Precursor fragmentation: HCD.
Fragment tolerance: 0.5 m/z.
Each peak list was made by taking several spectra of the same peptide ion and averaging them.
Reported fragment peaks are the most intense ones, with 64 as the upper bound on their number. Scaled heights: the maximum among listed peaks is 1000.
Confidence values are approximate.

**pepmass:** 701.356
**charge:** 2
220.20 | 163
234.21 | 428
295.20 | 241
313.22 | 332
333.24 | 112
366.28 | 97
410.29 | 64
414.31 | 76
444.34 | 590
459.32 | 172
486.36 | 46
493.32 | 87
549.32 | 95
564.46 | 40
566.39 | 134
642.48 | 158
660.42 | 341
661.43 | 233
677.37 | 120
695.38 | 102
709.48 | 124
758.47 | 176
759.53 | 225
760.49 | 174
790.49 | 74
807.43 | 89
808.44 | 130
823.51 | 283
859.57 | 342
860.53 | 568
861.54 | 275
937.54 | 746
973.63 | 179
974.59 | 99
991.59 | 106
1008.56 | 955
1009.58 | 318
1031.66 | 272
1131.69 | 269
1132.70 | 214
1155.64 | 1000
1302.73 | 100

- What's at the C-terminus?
  It is lysine (K).

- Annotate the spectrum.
  234.21 is y2 +SK; 444.34 is y4 +LP; 823.51 is y7 +DTY; 937.54 is y8 +N; 1008.56 is y9 +A; 1155.64 is y10 +F; 1302.73 is y11 +F; 313.22 is y3-H2O; 991.59 is y9-NH3; 677.37 is b6-NH3; 366.28 is a3; 1009.58 is y9+i

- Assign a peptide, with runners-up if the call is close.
  1) VFFANDTYLPSK | 99%

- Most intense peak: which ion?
  The m/z 1155.64 peak is y10, meaning the last 10 residues (FANDTYLPSK), charge 1+.

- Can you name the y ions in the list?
  y2, y4, y7, y8, y9, y10 and y11.